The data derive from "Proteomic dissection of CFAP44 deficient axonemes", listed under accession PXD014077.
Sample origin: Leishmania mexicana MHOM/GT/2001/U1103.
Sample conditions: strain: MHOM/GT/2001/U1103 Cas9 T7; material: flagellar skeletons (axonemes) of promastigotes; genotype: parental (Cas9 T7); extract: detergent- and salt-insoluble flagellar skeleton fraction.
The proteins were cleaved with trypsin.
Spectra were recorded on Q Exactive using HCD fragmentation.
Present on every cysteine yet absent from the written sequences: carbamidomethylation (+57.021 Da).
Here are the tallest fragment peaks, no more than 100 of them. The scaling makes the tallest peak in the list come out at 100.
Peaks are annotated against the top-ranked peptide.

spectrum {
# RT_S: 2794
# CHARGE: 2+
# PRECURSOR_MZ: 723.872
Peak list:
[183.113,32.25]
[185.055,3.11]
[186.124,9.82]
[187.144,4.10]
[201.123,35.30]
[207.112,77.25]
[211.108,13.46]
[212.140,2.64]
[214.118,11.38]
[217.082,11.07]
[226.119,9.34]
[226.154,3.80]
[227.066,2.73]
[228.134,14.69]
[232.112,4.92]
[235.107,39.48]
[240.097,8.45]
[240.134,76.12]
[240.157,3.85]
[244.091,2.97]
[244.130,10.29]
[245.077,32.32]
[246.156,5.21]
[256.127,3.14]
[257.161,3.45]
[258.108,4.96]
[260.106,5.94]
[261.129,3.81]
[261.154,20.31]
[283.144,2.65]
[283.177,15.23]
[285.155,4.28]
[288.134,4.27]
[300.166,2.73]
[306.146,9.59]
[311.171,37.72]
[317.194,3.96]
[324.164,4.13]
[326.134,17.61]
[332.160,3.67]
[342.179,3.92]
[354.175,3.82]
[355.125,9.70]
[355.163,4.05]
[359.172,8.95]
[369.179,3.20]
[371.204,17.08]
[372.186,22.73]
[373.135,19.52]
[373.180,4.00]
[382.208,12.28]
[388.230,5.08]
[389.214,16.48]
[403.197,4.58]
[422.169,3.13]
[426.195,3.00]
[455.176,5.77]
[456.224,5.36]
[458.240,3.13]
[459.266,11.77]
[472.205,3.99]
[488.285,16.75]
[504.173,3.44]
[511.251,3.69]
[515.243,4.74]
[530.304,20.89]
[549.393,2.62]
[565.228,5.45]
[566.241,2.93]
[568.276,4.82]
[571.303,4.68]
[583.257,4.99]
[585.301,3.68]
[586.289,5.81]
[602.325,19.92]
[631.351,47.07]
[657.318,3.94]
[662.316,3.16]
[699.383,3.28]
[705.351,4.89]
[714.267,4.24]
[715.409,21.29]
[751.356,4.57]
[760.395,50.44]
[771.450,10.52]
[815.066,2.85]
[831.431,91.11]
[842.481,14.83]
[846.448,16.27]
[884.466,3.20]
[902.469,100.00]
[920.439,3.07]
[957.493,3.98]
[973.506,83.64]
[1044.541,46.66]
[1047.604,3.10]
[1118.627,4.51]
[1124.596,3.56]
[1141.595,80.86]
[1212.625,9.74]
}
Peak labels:
y_2 246.156
y_3 317.194
y_4 388.230
y_5 459.266
y_6 530.304
y_7 631.351
y_8 760.395
y_9 831.431
y_10 902.469
y_11 973.506
y_12 1044.541
y_13 1141.595
y_13^2 571.303
y_14 1212.625
b_2 235.107
b_3 306.146
b_4 403.197
y_3-17 300.166
y_4-17 371.204
y_8-17^2 372.186
y_10-18 884.466
b_3-18 288.134
b_5-18 456.224
a_2 207.112
internal-AAA 214.118
internal-TAA-18 226.119
internal-APA 240.134
internal-TAA 244.130
internal-AAAA 285.155
internal-APAA 311.171
internal-PAAAA 382.208
internal-PAAAAE 511.251
Peptide: SFAPAAAAETAAAAAR, 99%
Formula: C62H99N19O21
Matched intensity: 63%
Backbone bonds with an ion: 13 of 15
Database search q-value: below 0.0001
From protein: EF-hand domain-containing protein (LMXM_11_0810, E9ANM5)
Stretches of unproven order: S1-F2, A15-R16
Probably mixed in: EVDEQMLNVQNK, 2+, precursor 723.85. Ions: y_2 261.154, y_3 389.214, y_4 488.285, y_5 602.325, y_6 715.409, y_7 846.448